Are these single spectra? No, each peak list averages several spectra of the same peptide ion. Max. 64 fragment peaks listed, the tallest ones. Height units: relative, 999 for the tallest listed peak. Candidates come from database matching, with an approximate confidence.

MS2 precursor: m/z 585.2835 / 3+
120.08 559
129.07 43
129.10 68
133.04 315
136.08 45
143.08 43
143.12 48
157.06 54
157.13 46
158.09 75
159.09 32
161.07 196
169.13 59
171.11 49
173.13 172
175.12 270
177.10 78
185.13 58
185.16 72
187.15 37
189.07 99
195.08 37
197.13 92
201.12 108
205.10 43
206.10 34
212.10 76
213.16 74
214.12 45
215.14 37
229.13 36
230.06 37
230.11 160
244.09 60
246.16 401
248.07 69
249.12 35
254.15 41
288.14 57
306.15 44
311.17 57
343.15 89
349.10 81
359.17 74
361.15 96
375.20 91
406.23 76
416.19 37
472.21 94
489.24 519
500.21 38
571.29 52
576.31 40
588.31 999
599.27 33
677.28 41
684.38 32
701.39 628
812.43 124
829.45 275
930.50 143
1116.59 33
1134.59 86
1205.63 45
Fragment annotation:
175.12	y(1) +R
246.16	y(2) +A
375.20	y(3) +E
489.24	y(4) +N
588.31	y(5) +V
701.39	y(6) +I
829.45	y(7) +Q
930.50	y(8) +T
1134.59	y(10) +GF
1205.63	y(11) +A
189.07	b(2) +GM
349.10	b(3) +C[Carbamidomethyl]
677.28	b(7)
158.09	y(1)-17
229.13	y(2)-17
472.21	y(4)-17
571.29	y(5)-17
812.43	y(7)-17
406.23	y(7)-18^2
1116.59	y(10)-18
161.07	a(2)
129.07	internal AG
157.13	internal LA-28
173.13	internal SL-28
177.10	internal GF-28
185.13	internal LA
185.16	internal IV-28
201.12	internal SL
205.10	internal GF
212.10	internal TQ-18
213.16	internal IV
214.12	internal VN
230.06	internal C[Carbamidomethyl]S-18
230.11	internal TQ
244.09	internal NE
248.07	internal C[Carbamidomethyl]S
249.12	internal FT
288.14	internal GFT-18
306.15	internal GFT
343.15	internal C[Carbamidomethyl]SL-18
361.15	internal C[Carbamidomethyl]SL
120.08	immonium F
133.04	immonium C(cam)
Match: GMC[Carbamidomethyl]SLAGFTQIVNEAR
Assignment confidence: 0.99
Next best: none
Monoisotopic mass: 1752.8287 Da | Intensity explained: 87% | Backbone bonds with an ion: 13 of 15 | Protein: Phytase AppA (appA, P07102) | Residues: 411-426 | Order taken from the database: G1-M2, S4-L5

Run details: The specimen is from Escherichia coli. Fragmentation mode: HCD.